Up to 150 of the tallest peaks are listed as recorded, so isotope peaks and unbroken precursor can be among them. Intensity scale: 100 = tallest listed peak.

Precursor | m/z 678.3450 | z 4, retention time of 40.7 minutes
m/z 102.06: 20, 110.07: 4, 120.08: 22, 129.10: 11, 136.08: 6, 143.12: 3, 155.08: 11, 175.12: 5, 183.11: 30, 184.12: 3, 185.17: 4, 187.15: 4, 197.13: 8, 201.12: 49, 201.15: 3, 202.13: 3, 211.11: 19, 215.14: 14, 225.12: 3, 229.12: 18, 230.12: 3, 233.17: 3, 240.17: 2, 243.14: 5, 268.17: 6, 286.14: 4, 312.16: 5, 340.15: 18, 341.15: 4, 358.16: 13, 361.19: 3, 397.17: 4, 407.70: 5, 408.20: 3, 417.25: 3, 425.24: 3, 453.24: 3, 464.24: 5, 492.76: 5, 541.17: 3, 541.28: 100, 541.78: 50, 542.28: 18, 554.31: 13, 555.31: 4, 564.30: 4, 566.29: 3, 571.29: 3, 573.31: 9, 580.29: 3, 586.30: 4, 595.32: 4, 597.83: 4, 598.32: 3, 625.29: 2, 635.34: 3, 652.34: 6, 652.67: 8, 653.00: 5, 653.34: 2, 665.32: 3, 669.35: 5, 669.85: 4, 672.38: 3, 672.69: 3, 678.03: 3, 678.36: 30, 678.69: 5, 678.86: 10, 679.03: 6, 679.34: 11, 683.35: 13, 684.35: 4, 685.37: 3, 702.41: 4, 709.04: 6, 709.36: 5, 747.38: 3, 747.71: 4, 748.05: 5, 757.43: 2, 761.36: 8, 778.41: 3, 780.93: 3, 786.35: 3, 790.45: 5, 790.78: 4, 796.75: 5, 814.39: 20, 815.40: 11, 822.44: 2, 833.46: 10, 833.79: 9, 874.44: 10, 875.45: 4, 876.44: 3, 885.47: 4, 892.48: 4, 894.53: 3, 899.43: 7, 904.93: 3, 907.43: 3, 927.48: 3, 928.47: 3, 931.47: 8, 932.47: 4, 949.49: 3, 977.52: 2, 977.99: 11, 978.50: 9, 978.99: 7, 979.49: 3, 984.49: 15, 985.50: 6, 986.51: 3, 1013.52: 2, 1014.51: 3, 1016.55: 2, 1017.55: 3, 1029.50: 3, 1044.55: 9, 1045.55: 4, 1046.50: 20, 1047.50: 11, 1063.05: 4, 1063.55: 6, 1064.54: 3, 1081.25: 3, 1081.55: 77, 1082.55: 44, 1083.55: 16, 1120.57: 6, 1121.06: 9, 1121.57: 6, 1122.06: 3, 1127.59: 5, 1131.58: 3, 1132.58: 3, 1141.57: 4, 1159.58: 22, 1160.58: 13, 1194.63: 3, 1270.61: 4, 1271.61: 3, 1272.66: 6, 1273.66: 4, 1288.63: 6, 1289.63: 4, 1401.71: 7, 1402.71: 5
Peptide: EVEIDGIGDGRDIFIPGIMEHIER
Confidence: 0.99
PTMs: none
Molecular formula: C118H188N32O39S
Calculated monoisotopic mass: 2709.3432 Da
Bonds covered: 15 of 23
From protein: Carbamoyl phosphate synthase large chain (carB, A0A1M6J1Q2)
Observed mass: 2709.351 Da
Order not shown by the fragments: E1-V2, G6-I7, D9-F14, I22-E23
Labelled peaks: 102.06 a1, 110.07 H immonium, 120.08 F immonium, 155.08 int PG, 175.12 y1, 201.12 a2, 202.13 a2 M+1, 211.11 b2-18, 215.14 int EI-28, 225.12 int EI-18, 229.12 b2, 230.12 b2 M+1, 243.14 int EI, 268.17 int IPG, 286.14 int IDG, 340.15 b3-18, 341.15 b3-18 M+1, 358.16 b3, 361.19 y9^3, 407.70 y6^2, 408.20 y6^2 M+1, 417.25 y3, 453.24 b4-18, 464.24 y7^2, 492.76 y8^2, 541.28 y9^2, 541.78 y9^2 M+1, 542.28 y9^2 M+2, 554.31 y4, 555.31 y4 M+1, 597.83 y10^2, 625.29 b6-18, 652.34 y17^3, 652.67 y17^3 M+1, 653.00 y17^3 M+2, 653.34 y17^3 M+3, 683.35 y5, 684.35 y5 M+1, 709.04 y19^3, 747.38 y20^3, 747.71 y20^3 M+1, 748.05 y20^3 M+2, 814.39 y6, 815.40 y6 M+1, 927.48 y7, 949.49 y16^2, 977.99 y17^2, 978.50 y17^2 M+1, 984.49 y8, 985.50 y8 M+1, 986.51 y8 M+2, 1014.51 b19^2, 1063.05 y19^2, 1063.55 y9-18, 1064.54 y9-17, 1081.55 y9, 1082.55 y9 M+1, 1083.55 y9 M+2, 1120.57 y20^2, 1194.63 y10

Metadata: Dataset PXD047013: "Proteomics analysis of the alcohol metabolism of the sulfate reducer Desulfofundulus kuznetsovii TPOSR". Origin (species): Desulfofundulus sp. TPOSR. Conditions of this sample: strain: TPOSR (DSM 110707); genome: GCF_011393055.1; material: cells; treatment: lactate (20 mM) as electron donor; time: mid-exponential phase. Proteins were digested with trypsin. Precursors were fragmented using HCD; instrument: Orbitrap Exploris 480.